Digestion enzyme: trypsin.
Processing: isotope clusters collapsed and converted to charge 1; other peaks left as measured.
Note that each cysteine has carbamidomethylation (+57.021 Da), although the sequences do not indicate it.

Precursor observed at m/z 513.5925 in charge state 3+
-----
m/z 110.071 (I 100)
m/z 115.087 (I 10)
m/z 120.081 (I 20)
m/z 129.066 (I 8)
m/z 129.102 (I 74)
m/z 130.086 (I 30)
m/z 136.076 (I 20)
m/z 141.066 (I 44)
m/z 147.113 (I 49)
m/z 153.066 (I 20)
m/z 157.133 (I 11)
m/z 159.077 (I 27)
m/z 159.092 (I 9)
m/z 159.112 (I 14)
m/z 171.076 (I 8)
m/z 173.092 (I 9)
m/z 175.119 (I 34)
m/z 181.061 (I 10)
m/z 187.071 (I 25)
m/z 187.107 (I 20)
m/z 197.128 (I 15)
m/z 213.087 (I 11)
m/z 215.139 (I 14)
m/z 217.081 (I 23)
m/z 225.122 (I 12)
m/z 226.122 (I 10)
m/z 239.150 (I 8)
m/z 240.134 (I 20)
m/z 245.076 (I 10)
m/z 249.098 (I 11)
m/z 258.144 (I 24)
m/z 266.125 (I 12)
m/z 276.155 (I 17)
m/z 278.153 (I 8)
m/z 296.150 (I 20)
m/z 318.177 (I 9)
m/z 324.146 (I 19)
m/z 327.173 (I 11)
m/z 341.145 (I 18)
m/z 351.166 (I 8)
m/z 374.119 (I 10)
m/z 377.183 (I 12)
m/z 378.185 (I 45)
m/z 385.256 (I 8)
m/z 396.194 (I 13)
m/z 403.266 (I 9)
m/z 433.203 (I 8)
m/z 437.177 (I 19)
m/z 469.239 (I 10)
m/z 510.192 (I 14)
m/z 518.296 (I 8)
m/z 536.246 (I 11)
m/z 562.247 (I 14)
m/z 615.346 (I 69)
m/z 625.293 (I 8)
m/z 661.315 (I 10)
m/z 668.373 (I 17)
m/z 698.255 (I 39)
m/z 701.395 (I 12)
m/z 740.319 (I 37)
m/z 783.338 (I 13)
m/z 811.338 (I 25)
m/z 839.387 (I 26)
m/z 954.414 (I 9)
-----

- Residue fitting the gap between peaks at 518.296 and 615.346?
  Between the peaks lies a gap of 97.050, matching proline (P), for which the residue mass is 97.053.

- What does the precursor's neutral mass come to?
  1537.756 Da, obtained as 3 × (m/z − 1.00728).

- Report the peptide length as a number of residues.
  Residue count: 13.

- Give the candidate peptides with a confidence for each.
  HQEDMGLLPDQKK (high, 99%)

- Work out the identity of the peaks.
  110.071 -> imm. H, 129.102 -> y1-H2O, 130.086 -> y1-NH3, 147.113 -> y1, 249.098 -> b2-NH3, 266.125 -> b2, 341.145 -> int PDQ, 385.256 -> y3-H2O, 403.266 -> y3, 469.239 -> int PDQK, 510.192 -> b4, 518.296 -> y4, 615.346 -> y5, 698.255 -> b6, 811.338 -> b7

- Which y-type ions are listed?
  y1, y3, y4 and y5.

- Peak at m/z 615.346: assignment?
  The peak at m/z 615.346 is assigned to y5, which represents the last 5 residues (PDQKK), charge 1+.